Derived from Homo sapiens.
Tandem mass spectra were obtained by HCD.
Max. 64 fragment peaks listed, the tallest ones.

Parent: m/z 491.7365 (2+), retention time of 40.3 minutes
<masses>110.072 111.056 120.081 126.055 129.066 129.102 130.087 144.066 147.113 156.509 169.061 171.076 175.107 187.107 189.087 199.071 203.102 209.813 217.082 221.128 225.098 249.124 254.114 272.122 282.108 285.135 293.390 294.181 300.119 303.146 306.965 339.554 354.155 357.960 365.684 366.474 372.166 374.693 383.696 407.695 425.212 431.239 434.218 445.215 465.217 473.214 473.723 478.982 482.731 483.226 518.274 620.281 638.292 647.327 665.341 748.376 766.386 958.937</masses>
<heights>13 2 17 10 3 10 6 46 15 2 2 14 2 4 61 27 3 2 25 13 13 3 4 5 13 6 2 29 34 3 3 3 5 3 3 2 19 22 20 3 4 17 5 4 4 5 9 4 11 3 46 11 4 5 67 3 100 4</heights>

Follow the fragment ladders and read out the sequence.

Precursor at m/z 491.7365 and 2+, hence neutral mass 981.458 Da.

Start at 19.018 (water plus a proton) and follow the y series from the C-terminus:
y1 147.113: +128.095 = K
y2 294.181: +147.068 = F
y3 431.239: +137.058 = H
y4 518.274: +87.035 = S
y5 665.341: +147.067 = F
y6 766.386: +101.045 = T
Mass difference, last y ion to MH+: 216.08 = a gap that fits D + T, or E + S (order open)

So far the sequence reads [gap 216.08]TFSHFK, with masses in place of the unread parts.

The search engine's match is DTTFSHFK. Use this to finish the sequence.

DT accounts for the 216.08 gap (calc. 216.075).
The peptide's calculated mass is 981.456 Da.

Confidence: 99%
Ions assigned:
y1 147.113
y2 294.181
y3 431.239
y4 518.274
y5 665.341
y6 766.386
y6(2+) 383.696
y7(2+) 434.218
b2 217.082
y1-H2O 129.102
y1-NH3 130.087
y5-H2O 647.327
y6-H2O 748.376
y6-H2O(2+) 374.693
y7-H2O(2+) 425.212
b2-H2O 199.071
b3-H2O 300.119
a2 189.087
prec-H2O(2+) 482.731
prec-NH3(2+) 483.226
internal-TT-CO 175.107
internal-TT 203.102
internal-TF-CO 221.128
internal-SH 225.098
internal-TF 249.124
internal-HF 285.135
internal-FSH-H2O 354.155
internal-FSH 372.166
internal-TFSH 473.214
H immonium 110.072
F immonium 120.081